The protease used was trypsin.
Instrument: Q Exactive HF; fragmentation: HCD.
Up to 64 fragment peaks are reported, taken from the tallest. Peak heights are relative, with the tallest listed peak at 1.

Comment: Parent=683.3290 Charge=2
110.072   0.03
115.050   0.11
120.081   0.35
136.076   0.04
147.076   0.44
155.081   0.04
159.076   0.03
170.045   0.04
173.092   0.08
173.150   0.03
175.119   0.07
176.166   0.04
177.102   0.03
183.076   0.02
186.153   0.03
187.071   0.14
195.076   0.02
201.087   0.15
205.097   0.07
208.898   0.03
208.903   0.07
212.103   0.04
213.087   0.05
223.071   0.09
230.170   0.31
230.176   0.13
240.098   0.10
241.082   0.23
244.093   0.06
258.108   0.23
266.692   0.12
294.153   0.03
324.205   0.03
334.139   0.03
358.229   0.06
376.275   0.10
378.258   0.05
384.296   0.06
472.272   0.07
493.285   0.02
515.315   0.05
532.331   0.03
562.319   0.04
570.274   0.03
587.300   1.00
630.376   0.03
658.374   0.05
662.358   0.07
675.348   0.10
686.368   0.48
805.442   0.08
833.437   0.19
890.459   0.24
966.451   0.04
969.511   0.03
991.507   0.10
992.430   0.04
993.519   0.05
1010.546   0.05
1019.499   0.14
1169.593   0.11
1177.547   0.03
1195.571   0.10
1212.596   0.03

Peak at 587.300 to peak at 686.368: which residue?
Observed difference: 99.068. Matching residue: valine (V). Residue mass: 99.068.

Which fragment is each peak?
{"imm. F": 120.081, "y1": 147.076, "int. GE-CO": 159.076, "int. EA-CO": 173.092, "int. FG-CO": 177.102, "int. EA-H2O": 183.076, "int. GE": 187.071, "int. EA": 201.087, "int. FG": 205.097, "cleaved tag": 230.170, "y2-H2O": 258.108, "int. FGE": 334.139, "b1": 358.229, "b2": 472.272, "b3-NH3": 570.274, "b3": 587.300, "a4": 658.374, "b4": 686.368, "a5": 805.442, "b5": 833.437, "b6": 890.459, "a7": 991.507, "b7": 1019.499}

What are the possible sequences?
[TMT6plex]-QNDVFGEAEQ
Confidence: near certain

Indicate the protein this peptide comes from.
Rab GDP dissociation inhibitor alpha (GDI1, P31150), residues 438 to 447.